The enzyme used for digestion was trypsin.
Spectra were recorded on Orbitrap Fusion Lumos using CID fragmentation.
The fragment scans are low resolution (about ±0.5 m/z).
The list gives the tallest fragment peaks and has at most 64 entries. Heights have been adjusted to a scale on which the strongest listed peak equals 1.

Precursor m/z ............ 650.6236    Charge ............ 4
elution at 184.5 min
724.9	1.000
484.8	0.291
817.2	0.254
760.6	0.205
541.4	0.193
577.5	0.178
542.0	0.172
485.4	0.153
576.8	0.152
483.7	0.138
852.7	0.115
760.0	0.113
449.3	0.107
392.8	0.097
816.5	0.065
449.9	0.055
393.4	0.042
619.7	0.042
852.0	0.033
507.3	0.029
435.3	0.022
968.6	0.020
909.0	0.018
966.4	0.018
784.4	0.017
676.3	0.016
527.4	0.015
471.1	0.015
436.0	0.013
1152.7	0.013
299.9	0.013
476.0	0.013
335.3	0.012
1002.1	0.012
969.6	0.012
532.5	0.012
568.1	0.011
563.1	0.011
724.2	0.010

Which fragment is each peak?
392.8 → b5++
449.3 → b6++
483.7 → y13+++
484.8 → b7++
507.3 → y14+++
541.4 → y4
576.8 → b9++
619.7 → y11++
724.9 → y13++
760.0 → y14++
816.5 → y15++
852.0 → y16++

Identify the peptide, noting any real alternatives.
[TMT6plex]-HC[Carbamidomethyl]AADLALAPLGDAQLVLLRPR
Estimated confidence: almost certain
Other candidates: none

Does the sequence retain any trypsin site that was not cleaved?
It has none.

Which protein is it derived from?
Peptidyl-tRNA hydrolase (PTRH1, Q86Y79), residues 71 to 92.

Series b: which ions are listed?
b5, b6, b7 and b9.

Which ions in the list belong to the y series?
y4, y11, y13, y14, y15 and y16.